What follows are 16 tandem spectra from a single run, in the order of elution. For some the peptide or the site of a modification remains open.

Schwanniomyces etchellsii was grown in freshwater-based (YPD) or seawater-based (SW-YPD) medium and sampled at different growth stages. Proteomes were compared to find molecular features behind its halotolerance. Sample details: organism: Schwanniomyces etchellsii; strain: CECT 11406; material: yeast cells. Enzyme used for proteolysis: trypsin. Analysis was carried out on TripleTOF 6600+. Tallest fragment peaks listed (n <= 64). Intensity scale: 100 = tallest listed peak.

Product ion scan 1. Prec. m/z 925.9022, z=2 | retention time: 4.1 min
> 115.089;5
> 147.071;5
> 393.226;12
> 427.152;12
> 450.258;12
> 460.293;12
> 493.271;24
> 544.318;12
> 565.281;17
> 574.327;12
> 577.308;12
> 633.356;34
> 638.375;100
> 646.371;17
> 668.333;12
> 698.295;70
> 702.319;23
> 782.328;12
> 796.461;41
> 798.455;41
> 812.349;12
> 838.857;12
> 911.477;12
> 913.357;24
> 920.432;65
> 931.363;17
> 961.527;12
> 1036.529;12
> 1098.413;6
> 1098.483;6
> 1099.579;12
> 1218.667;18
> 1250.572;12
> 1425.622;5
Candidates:
1) SSHDSSGSSVPSSTQEGSK	low, 60%
2) something unlisted	low, 40%
Interpreted peaks: 920.432 -> y9; 913.357 -> b10-18; 931.363 -> b10; 427.152 -> b4; 838.857 -> y17(2+); 1250.572 -> y13

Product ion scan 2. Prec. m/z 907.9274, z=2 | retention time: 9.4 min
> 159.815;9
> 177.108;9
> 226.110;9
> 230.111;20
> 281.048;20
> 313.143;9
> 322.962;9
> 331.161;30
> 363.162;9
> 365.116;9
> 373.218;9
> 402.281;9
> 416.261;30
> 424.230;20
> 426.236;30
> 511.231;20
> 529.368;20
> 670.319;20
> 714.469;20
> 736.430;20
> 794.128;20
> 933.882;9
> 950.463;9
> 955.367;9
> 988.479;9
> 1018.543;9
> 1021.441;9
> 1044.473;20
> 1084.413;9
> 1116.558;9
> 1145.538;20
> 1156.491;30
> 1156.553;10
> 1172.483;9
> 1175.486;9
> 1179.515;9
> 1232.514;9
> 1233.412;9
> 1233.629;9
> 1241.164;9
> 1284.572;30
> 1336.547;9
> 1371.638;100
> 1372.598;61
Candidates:
1) SAATISQEQQTSTYDGK	fairly high, 90%
Backbone bonds with an ion: 5 of 16
Residues whose order the peaks leave open: S1-A3, I5-S6, E8-T11, S12-K17
Interpreted peaks: 331.161 -> b4; 426.236 -> b5-18; 1156.491 -> y10; 1284.572 -> y11; 230.111 -> b3; 1145.538 -> b11

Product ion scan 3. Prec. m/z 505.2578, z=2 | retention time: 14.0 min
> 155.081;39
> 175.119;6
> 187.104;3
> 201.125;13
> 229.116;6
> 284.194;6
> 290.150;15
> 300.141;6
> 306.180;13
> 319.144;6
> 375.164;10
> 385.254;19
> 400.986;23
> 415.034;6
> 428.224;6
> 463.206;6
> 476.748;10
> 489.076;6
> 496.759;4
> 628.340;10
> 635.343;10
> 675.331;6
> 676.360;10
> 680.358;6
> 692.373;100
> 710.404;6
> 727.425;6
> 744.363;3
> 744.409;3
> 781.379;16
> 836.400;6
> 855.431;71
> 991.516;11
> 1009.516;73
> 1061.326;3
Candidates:
1) GPYGSYPIR	high, 99%
Backbone bonds with an ion: 6 of 8
Residues whose order the peaks leave open: S5-Y6, P7-I8
Interpreted peaks: 692.373 -> y6; 855.431 -> y7; 155.081 -> b2; 385.254 -> y3; 290.150 -> a3; 375.164 -> b4; 476.748 -> y8(2+); 635.343 -> y5; 175.119 -> y1; 428.224 -> y7(2+)

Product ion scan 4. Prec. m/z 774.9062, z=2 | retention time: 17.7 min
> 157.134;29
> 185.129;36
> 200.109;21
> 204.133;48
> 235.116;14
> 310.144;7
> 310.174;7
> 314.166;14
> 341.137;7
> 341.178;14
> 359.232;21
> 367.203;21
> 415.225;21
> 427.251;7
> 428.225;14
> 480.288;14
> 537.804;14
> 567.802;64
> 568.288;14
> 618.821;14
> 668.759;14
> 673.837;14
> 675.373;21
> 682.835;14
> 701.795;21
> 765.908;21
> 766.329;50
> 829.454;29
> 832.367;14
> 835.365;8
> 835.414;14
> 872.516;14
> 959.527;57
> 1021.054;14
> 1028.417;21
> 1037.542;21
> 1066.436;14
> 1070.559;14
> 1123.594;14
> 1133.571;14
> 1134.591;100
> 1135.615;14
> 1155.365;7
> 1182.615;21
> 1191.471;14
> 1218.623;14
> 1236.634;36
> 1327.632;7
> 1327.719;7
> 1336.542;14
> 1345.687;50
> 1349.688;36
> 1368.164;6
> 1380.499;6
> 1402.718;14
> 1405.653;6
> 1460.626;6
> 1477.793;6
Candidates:
1) ALETPHASVYLYGK	high, 99%
Backbone bonds with an ion: 10 of 13
Residues whose order the peaks leave open: H6-A7, S8-Y10
Interpreted peaks: 1134.591 -> y10; 567.802 -> y10(2+); 1345.687 -> b12; 204.133 -> y2; 185.129 -> b2; 157.134 -> a2; 829.454 -> y7; 1182.615 -> b11; 367.203 -> y3; 415.225 -> b4; 765.908 -> p-18(2+); 1037.542 -> y9; 314.166 -> b3; 480.288 -> y4; 673.837 -> y12-18(2+); 682.835 -> y12(2+); 1218.623 -> y11-17; 1402.718 -> b13; 1477.793 -> y13

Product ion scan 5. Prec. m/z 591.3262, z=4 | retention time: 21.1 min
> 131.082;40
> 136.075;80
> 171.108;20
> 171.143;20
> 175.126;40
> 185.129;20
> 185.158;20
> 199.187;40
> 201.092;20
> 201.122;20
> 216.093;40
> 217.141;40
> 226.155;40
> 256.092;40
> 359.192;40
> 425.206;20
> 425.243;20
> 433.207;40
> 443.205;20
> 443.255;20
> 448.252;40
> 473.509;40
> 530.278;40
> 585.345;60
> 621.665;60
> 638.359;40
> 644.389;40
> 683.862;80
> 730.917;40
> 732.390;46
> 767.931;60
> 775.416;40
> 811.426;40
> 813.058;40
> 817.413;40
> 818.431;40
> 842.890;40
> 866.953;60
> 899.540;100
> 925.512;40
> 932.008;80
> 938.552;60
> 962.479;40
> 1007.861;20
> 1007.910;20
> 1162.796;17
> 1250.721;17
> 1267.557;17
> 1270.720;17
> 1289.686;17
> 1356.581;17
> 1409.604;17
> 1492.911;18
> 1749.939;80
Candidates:
1) ASDIIINTANVDHVPSAEVLRK	low, 60%
2) something unlisted	low, 40%
Interpreted peaks: 899.540 -> y8; 932.008 -> y17(2+); 1749.939 -> y16; 621.665 -> y17(3+); 767.931 -> y14(2+); 866.953 -> y16-17(2+); 732.390 -> b14(2+); 131.082 -> a2; 256.092 -> b3-18; 811.426 -> b8-17; 818.431 -> y15(2+)

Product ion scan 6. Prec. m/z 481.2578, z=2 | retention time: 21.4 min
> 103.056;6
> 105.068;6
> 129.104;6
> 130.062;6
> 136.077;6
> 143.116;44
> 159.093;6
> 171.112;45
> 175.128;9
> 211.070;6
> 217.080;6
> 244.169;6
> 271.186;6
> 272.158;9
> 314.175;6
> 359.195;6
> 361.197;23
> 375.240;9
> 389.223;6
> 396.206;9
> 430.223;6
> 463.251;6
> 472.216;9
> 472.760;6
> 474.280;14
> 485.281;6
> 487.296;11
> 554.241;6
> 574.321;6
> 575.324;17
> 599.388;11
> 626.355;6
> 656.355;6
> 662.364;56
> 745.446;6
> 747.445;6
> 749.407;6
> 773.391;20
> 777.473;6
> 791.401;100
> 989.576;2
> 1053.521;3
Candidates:
1) GLESTLWR	high, 99%
Backbone bonds with an ion: 5 of 7
Residues whose order the peaks leave open: G1-L2, W7-R8
Interpreted peaks: 791.401 -> y6; 662.364 -> y5; 171.112 -> b2; 143.116 -> a2; 361.197 -> y2; 773.391 -> y6-18; 575.324 -> y4; 474.280 -> y3; 272.158 -> a3; 396.206 -> y6(2+); 159.093 -> imm(W); 217.080 -> internal-ES

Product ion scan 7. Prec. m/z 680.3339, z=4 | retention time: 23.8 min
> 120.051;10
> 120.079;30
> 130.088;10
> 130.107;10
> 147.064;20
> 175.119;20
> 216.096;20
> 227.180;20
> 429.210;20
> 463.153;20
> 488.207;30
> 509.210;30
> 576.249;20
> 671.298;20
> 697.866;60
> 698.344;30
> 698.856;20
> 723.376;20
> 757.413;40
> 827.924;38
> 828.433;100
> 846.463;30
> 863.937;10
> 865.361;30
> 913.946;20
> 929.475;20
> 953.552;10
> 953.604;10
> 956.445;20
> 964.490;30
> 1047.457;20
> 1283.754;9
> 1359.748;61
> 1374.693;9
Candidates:
1) M[Oxidation]SNNISQTTAFISDINHAPKEIDR	fairly high, 90%
Backbone bonds with an ion: 7 of 23
Residues whose order the peaks leave open: M1-N4, S6-Q7, T8-A10, F11-I12, S13-A18, P19-D23
Interpreted peaks: 697.866 -> y12(2+); 757.413 -> y6; 827.924 -> y14(2+); 964.490 -> y17(2+); 120.079 -> imm(F); 175.119 -> y1; 463.153 -> b4; 576.249 -> b5; 1047.457 -> b10-17

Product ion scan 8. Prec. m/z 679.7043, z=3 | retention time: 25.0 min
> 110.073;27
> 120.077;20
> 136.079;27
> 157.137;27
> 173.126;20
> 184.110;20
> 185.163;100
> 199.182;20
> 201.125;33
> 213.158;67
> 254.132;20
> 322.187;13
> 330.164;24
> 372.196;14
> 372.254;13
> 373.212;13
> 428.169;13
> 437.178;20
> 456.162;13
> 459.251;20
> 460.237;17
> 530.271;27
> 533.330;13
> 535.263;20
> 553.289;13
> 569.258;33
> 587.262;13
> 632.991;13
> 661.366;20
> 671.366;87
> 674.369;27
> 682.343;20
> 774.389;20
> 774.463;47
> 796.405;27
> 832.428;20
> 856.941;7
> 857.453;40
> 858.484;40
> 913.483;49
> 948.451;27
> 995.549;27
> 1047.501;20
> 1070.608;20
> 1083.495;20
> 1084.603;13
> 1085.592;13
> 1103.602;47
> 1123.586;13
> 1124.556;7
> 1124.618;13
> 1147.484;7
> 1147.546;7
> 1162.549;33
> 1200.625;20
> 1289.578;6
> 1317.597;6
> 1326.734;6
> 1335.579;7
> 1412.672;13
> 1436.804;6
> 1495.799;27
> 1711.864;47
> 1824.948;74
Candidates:
1) VLLSEMQIQHPTAVMIAR	fairly high, 90%
Backbone bonds with an ion: 6 of 17
Residues whose order the peaks leave open: V1-L2, S4-E5, M6-I8, P11-R18
Interpreted peaks: 185.163 -> a2; 1824.948 -> y16; 213.158 -> b2; 1711.864 -> y15; 858.484 -> y8; 110.073 -> imm(H); 674.369 -> y12-17(2+); 995.549 -> y9; 1495.799 -> y13; 330.164 -> internal-LSE; 322.187 -> y6-17(2+); 1123.586 -> y10

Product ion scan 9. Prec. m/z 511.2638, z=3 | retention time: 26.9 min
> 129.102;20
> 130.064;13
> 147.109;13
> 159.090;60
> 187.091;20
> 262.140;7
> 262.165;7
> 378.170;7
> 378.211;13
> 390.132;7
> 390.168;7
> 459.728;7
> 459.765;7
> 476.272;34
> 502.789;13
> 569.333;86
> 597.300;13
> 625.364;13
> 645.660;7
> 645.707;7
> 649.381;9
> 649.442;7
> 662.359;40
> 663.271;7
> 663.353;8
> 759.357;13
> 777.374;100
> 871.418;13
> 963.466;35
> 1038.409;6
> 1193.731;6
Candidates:
1) KPTELWDWDTLK	fairly high, 90%
Backbone bonds with an ion: 4 of 11
Residues whose order the peaks leave open: K1-L5, D9-K12
Interpreted peaks: 777.374 -> y6; 569.333 -> b5; 159.090 -> imm(W); 662.359 -> y5; 963.466 -> y7; 476.272 -> y4; 129.102 -> y1-18; 378.211 -> b6(2+); 759.357 -> y6-18

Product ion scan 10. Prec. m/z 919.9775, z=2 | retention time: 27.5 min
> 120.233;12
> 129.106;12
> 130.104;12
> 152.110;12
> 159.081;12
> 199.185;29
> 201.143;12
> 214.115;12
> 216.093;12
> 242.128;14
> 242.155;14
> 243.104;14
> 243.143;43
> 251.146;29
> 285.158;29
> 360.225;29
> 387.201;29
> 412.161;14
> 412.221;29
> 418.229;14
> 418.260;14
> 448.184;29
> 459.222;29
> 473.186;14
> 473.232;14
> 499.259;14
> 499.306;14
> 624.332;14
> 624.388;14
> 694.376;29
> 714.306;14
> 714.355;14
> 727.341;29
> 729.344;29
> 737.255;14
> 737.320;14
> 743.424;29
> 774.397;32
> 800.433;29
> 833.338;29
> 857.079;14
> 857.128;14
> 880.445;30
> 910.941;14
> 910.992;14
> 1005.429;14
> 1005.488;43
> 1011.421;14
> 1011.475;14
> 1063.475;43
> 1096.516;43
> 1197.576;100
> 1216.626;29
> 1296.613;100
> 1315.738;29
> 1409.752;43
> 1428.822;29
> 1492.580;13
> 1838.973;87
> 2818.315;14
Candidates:
1) ATGTVIVTDTGEFESIAK	fairly high, 90%
Backbone bonds with an ion: 6 of 17
Residues whose order the peaks leave open: A1-I6, D9-T10, G11-E12, F13-E14, S15-K18
Interpreted peaks: 1296.613 -> y12; 1197.576 -> y11; 1096.516 -> y10; 880.445 -> y8; 412.221 -> b5-18; 694.376 -> y6; 743.424 -> b8; 418.260 -> y4

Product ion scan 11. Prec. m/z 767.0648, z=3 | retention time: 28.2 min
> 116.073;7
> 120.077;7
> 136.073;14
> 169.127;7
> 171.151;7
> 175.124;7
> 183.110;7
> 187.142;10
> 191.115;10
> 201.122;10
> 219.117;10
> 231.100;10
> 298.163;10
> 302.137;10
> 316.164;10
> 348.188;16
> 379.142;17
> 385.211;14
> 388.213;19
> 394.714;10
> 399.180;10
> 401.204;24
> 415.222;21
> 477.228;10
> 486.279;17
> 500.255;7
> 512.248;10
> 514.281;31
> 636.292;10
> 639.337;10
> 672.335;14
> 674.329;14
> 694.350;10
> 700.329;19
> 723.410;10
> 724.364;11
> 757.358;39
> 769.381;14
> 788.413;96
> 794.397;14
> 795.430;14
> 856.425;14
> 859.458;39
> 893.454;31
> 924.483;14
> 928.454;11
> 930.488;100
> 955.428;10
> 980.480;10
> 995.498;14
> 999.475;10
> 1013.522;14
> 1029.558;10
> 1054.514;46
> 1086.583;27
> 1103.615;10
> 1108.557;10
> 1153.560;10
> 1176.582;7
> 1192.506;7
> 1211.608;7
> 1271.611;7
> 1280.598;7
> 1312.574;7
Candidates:
1) VTAEIPSAPFAEGVAAPLTESNK	high, 99%
Backbone bonds with an ion: 11 of 22
Residues whose order the peaks leave open: V1-T2, A3-E4, P6-F10, A11-E12, P17-T19, S21-K23
Interpreted peaks: 930.488 -> y9; 788.413 -> y7; 859.458 -> y8; 893.454 -> y18(2+); 514.281 -> b5; 1086.583 -> y11; 401.204 -> b4; 415.222 -> internal-TAEI; 348.188 -> y3; 1013.522 -> b10; 674.329 -> y6-17; 201.122 -> b2; 302.137 -> internal-TAE; 316.164 -> internal-APF; 394.714 -> y7(2+); 477.228 -> y4; 1029.558 -> y10; 183.110 -> b2-18

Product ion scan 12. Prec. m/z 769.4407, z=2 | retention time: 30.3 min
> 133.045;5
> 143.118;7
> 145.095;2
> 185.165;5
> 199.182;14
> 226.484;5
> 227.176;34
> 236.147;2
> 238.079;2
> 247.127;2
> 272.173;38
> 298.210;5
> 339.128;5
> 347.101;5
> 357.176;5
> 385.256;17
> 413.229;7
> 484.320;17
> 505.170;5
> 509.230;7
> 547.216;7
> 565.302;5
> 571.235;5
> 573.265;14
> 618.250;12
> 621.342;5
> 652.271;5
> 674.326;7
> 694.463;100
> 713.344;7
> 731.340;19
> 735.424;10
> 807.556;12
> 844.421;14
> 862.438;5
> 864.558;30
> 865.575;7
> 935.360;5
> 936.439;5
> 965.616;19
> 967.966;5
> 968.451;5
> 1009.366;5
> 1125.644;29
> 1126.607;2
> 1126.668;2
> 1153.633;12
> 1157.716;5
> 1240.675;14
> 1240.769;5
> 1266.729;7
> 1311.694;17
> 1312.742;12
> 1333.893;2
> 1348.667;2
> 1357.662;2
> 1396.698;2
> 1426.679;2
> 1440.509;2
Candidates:
1) LLADC[Carbamidomethyl]TGLPIVIPR	high, 98%
Backbone bonds with an ion: 10 of 13
Residues whose order the peaks leave open: P9-I10, P13-R14
Interpreted peaks: 694.463 -> y6; 272.173 -> y2; 227.176 -> b2; 864.558 -> y8; 1125.644 -> y10; 731.340 -> b7; 965.616 -> y9; 385.256 -> y3; 484.320 -> y4; 1311.694 -> y12; 199.182 -> a2; 573.265 -> b5; 844.421 -> b8; 1240.675 -> y11; 807.556 -> y7; 1153.633 -> b11; 674.326 -> b6; 1266.729 -> b12; 133.045 -> imm(C(cam)); 298.210 -> b3; 347.101 -> internal-ADC[Carbamidomethyl]

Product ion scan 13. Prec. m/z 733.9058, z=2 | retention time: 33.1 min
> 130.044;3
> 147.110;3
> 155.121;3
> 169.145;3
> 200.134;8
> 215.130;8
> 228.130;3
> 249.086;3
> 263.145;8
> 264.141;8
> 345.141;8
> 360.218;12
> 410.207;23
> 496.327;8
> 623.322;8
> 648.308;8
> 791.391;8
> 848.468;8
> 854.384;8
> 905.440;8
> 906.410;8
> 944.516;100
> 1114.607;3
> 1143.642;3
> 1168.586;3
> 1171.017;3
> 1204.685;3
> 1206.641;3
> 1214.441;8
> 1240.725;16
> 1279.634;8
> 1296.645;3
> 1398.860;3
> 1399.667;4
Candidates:
1) VYFLPVTPEFVR	fairly high, 90%
Backbone bonds with an ion: 3 of 11
Residues whose order the peaks leave open: V1-Y2, P5-R12
Interpreted peaks: 944.516 -> y8; 410.207 -> b3; 1204.685 -> y10

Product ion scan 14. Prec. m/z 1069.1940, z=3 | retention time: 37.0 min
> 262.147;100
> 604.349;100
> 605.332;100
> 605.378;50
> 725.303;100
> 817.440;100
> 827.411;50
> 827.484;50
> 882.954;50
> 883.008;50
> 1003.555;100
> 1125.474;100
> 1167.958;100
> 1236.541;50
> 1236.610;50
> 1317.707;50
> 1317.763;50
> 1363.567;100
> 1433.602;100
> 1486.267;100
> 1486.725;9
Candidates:
1) HVC[Carbamidomethyl]DNVLMDYDALKDVGSGLGTAAVIVMNK	low, 60%
2) something unlisted	low, 40%
Interpreted peaks: 604.349 -> y5; 725.303 -> b6; 1003.555 -> y10; 1433.602 -> b12; 1317.707 -> y14

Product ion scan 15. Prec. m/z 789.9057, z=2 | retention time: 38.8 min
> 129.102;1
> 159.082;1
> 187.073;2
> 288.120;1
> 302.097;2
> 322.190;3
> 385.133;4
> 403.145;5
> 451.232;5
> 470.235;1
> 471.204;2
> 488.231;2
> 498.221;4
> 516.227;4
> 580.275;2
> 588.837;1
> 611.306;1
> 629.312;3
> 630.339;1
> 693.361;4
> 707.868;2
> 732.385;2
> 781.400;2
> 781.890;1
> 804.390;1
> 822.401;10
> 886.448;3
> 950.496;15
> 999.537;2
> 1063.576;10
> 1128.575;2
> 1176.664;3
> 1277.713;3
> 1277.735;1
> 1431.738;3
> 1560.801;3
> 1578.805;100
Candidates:
1) DADTLLKELEERF	high, 99%
Backbone bonds with an ion: 11 of 12
Residues whose order the peaks leave open: R12-F13
Interpreted peaks: 1578.805 -> p; 950.496 -> y7; 1063.576 -> y8; 822.401 -> y6; 403.145 -> b4; 451.232 -> y3; 385.133 -> b4-18; 516.227 -> b5; 498.221 -> b5-18; 693.361 -> y5; 629.312 -> b6; 1277.713 -> y10; 322.190 -> y2; 886.448 -> b8; 1176.664 -> y9; 580.275 -> y4; 732.385 -> y12(2+); 187.073 -> b2; 302.097 -> b3; 1128.575 -> b10; 999.537 -> b9; 781.400 -> p-17(2+); 288.120 -> internal-ADT; 588.837 -> y9(2+); 804.390 -> y6-18; 611.306 -> b6-18

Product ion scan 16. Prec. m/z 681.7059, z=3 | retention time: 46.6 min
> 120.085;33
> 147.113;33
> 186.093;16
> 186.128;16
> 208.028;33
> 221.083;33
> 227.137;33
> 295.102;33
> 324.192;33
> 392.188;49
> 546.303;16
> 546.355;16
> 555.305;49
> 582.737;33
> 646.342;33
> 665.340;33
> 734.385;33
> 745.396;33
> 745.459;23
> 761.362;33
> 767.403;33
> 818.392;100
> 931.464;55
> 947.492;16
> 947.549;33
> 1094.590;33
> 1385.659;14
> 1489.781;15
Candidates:
1) [Acetyl]-ALVSAAPYLALLGDSDPSLK	fairly high, 90%
Backbone bonds with an ion: 7 of 19
Residues whose order the peaks leave open: A1-L2, V3-A6, P7-L11, S15-L19
Interpreted peaks: 818.392 -> y8; 931.464 -> y9; 555.305 -> b6; 147.113 -> y1; 227.137 -> b2; 646.342 -> y6; 761.362 -> y7